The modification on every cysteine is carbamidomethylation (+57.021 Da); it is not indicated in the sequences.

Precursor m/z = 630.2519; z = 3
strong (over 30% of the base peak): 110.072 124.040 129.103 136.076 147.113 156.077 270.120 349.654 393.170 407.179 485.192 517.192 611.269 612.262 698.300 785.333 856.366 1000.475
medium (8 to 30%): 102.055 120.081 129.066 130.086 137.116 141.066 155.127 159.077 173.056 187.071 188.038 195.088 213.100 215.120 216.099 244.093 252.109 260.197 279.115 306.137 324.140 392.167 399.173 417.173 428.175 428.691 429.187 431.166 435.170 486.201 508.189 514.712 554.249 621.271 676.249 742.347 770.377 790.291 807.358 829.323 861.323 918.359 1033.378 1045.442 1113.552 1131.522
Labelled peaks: 156.077 = y1+, 213.100 = y2+, 270.120 = y3+, 407.179 = y4+, 554.249 = y5+, 611.269 = y6+, 306.137 = y6++, 698.300 = y7+, 349.654 = y7++, 785.333 = y8+, 393.170 = y8++, 856.366 = y9+, 428.691 = y9++, 486.201 = y10++, 514.712 = y11++, 676.249 = b7+, 790.291 = b9+, 861.323 = b10+, 431.166 = b10++, 918.359 = b11+, 1033.378 = b12+, 517.192 = b12++, 195.088 = y2-H2O+, 252.109 = y3-H2O+, 141.066 = b2-CH4SO+, 392.167 = b5-CH4SO+, 508.189 = b12-H2O++, 129.066 = int. GA, 159.077 = int. AS, 173.056 = int. GD, 187.071 = int. DA, 244.093 = int. AGD, 429.187 = int. SGFH, 110.072 = H immonium, 120.081 = F immonium, 136.076 = Y immonium
ID: GM(+15.99)GGHGYGGAGDASSGFHGGH (0.99)
Chemical formula: C77H105N27O28S | Calculated mass: 1887.7343 Da | Mass error: -0.2 ppm | Intensity explained: 63% | Cleavages seen: 13 of 20 | Measured neutral mass: 1887.734 Da | Order taken from the database: G1-Y7

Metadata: The sample derives from Homo sapiens. The sample: material: formalin-fixed paraffin-embedded tumor tissue; clinical group: diffuse large B-cell lymphoma; mixed: patient tumor and super-SILAC cell line standard; extract: tryptic peptides, strong anion exchange fractionation. Fragmentation was carried out by HCD.